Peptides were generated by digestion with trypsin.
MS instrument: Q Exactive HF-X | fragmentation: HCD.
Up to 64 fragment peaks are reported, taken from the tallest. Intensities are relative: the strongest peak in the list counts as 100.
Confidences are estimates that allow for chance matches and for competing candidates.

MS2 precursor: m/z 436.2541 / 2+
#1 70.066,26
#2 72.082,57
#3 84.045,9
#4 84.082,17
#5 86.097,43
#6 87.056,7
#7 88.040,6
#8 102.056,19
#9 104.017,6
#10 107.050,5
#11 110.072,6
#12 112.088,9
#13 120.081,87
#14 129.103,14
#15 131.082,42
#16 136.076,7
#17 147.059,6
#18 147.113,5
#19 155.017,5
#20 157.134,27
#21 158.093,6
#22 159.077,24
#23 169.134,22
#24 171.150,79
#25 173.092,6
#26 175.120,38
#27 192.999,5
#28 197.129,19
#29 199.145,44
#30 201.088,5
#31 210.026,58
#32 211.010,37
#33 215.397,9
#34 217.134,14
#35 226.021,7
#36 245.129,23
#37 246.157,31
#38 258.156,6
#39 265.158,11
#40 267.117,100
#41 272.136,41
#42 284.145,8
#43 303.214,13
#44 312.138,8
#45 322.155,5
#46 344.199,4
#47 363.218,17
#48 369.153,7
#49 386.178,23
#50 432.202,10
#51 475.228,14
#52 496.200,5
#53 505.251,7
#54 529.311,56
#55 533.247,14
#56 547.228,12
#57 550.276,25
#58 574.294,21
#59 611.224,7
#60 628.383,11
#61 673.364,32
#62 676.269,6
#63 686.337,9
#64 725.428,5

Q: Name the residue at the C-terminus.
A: Arginine, i.e. R.

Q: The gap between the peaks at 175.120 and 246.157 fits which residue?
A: That is a gap of 71.037, so it matches alanine (A) (residue mass 71.037).

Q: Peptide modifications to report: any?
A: Modifications to report: none.

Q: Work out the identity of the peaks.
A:
171.150,a2
72.082,imm. V
199.145,b2
175.120,y1
673.364,y6
246.157,y2
574.294,y5
475.228,y4
112.088,imm. R-NH3
87.056,imm. N
158.093,y1-NH3
88.040,imm. D

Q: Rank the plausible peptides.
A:
1. VVVVNDAR | 0.99

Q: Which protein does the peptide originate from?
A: Cellulose synthase (UDP-forming), family GT2 (Esi_0004_0105, D8LMC3), residues 1140 to 1147.

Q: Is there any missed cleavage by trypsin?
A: None were missed.

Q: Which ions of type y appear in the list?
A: y1, y2, y4, y5 and y6.